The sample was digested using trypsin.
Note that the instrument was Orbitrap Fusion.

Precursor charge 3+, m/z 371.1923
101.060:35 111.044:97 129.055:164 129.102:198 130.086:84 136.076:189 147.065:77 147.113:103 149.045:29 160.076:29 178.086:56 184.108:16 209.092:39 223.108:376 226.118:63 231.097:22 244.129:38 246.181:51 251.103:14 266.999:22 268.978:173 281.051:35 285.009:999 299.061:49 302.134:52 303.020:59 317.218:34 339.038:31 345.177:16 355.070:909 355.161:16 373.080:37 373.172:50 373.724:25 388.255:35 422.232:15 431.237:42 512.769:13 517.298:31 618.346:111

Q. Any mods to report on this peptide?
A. Modifications to report: none.

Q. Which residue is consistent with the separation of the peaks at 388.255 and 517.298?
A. It works out to 129.043, which fits glutamate (E) (residue mass 129.043).

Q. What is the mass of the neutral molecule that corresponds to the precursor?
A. Subtract 1.00728 from the m/z and multiply the result by 3: 1110.555 Da.

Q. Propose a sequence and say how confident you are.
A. SYDKTEAAVK - secure, 99%

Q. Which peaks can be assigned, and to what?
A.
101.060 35 ?
111.044 97 ?
129.055 164 ?
129.102 198 y1-18
130.086 84 y1-17
136.076 189 Y immonium
147.065 77 ?
147.113 103 y1
149.045 29 ?
160.076 29 ?
178.086 56 ?
184.108 16 ?
209.092 39 ?
223.108 376 a2
226.118 63 ?
231.097 22 ?
244.129 38 ?
246.181 51 y2
251.103 14 b2
266.999 22 ?
268.978 173 ?
281.051 35 ?
285.009 999 ?
299.061 49 ?
302.134 52 int(TEA)
303.020 59 ?
317.218 34 y3
339.038 31 ?
345.177 16 int(DKT)
355.070 909 ?
355.161 16 ?
373.080 37 ?
373.172 50 int(TEAA)
373.724 25 y7^2
388.255 35 y4
422.232 15 y8-18^2
431.237 42 y8^2
512.769 13 y9^2
517.298 31 y5
618.346 111 y6

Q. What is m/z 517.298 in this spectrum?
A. The signal at m/z 517.298 is annotated y5: the last 5 residues (EAAVK), charge 1+.

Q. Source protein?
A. 6-phosphogluconate dehydrogenase, decarboxylating (CHLRE_12g526800v5, A8J5F7), residues 111 to 120 (shared; other genes: 1).

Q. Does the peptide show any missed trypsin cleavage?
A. 1 altogether: after K4.

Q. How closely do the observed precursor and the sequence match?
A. m/z (calc) = 371.1925; error = -0.6 ppm.